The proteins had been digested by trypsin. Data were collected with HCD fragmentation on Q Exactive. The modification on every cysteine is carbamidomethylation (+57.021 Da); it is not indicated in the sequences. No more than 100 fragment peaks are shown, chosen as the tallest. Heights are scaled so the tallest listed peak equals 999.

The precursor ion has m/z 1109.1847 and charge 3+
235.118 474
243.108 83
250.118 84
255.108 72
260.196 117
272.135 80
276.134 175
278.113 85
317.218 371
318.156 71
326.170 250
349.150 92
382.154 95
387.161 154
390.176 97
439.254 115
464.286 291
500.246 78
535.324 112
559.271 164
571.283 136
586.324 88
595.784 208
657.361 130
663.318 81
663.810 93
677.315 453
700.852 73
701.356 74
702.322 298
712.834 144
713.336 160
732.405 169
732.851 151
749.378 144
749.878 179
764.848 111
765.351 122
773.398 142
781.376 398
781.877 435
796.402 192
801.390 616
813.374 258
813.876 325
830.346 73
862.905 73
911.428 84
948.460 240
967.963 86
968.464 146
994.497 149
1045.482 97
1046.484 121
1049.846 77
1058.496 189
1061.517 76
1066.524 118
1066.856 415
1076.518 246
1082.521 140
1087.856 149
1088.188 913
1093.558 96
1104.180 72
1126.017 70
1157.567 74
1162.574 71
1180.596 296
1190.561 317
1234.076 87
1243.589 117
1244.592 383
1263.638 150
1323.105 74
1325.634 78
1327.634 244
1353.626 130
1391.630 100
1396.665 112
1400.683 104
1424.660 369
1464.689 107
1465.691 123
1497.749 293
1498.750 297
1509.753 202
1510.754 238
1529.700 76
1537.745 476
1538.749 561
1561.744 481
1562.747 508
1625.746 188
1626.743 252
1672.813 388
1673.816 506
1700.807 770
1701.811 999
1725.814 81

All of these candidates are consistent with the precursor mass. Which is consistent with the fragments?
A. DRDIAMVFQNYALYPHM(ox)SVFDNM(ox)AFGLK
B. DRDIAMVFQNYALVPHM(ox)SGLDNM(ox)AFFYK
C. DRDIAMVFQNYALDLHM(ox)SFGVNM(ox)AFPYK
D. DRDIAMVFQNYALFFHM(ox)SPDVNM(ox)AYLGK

The peptide is DRDIAMVFQNYALYPHM(ox)SVFDNM(ox)AFGLK (A). b and y ions with a match: 30 for A, 15 for B, 15 for C and 18 for D.

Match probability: 0.99
Annotation: 255.108 b2-NH3+; 260.196 y2+; 272.135 b2+; 276.134 int. AFG; 317.218 y3+; 349.150 int. NYA; 382.154 int. PHM(ox); 387.161 b3+; 390.176 int. FQN; 464.286 y4+; 500.246 b4+; 535.324 y5+; 571.283 b5+; 595.784 b10++; 677.315 b11++; 702.322 b6+; 712.834 b12++; 713.336 b12++ M+1; 732.405 y7-CH4SO+; 732.851 y13-CH4SO++; 764.848 y13++; 765.351 y13++ M+1; 773.398 a7+; 781.376 y14-CH4SO++; 781.877 y14-CH4SO++ M+1; 796.402 y7+; 801.390 b7+; 813.374 y14++; 813.876 y14++ M+1; 911.428 y8+; 948.460 b8+; 967.963 b16++; 968.464 b16++ M+1; 994.497 y9-CH4SO+; 1058.496 y9+; 1076.518 b9+; 1087.856 precursor-CH4SO+++; 1126.017 b19-NH3++; 1157.567 y10+; 1180.596 y11-CH4SO+; 1190.561 b10+; 1244.592 y11+; 1325.634 a11+; 1327.634 y12-CH4SO+; 1353.626 b11+; 1391.630 y12+; 1396.665 a12+; 1424.660 b12+; 1464.689 y13-CH4SO+; 1465.691 y13-CH4SO+ M+1; 1509.753 a13+; 1537.745 b13+; 1538.749 b13+ M+1; 1561.744 y14-CH4SO+; 1562.747 y14-CH4SO+ M+1; 1625.746 y14+; 1626.743 y14+ M+1; 1672.813 a14+; 1673.816 a14+ M+1; 1700.807 b14+; 1701.811 b14+ M+1
Probably co-isolated: DPIIFAMANPTPEIM(ox)PDEAK, charge 2, m/z 1108.53; its peaks: 326.170 b3+; 439.254 b4+; 559.271 y5+; 586.324 b5+; 657.361 b6+; 1045.482 y9+; 1243.589 y11+; 1510.754 b14+